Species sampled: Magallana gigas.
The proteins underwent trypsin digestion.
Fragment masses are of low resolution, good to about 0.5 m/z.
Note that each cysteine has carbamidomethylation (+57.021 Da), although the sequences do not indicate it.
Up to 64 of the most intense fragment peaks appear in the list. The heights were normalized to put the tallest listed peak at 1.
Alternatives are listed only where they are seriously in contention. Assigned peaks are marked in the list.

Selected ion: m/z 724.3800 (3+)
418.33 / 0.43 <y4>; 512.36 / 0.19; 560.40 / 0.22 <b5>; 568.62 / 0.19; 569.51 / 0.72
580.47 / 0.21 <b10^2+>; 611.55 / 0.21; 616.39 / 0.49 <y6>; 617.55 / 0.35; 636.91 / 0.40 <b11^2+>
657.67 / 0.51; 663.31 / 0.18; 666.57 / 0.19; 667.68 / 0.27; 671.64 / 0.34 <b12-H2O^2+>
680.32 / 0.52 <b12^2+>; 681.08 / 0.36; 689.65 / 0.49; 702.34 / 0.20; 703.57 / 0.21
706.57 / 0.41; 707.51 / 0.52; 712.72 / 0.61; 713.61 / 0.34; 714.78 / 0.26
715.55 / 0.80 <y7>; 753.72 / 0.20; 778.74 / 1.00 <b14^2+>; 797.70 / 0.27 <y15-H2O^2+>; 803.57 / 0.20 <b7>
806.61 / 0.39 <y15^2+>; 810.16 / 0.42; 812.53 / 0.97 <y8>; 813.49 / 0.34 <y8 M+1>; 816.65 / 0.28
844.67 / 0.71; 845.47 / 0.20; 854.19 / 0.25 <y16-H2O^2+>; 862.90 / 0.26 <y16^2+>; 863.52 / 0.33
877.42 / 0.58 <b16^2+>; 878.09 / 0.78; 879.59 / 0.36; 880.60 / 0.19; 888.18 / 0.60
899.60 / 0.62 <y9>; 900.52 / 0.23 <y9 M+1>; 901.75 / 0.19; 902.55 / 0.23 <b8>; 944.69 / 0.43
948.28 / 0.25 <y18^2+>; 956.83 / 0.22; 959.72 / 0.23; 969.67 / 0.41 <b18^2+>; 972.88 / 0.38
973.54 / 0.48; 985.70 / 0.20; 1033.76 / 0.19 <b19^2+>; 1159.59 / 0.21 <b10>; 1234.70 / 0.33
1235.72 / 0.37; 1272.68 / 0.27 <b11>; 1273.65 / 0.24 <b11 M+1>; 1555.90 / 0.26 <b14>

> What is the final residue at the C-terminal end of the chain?
Serine (S).

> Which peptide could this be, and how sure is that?
EFGLIDQVQEISPVPTPSKS (0.99)

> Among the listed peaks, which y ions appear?
y4, y6, y7, y8, y9, y15, y16 and y18.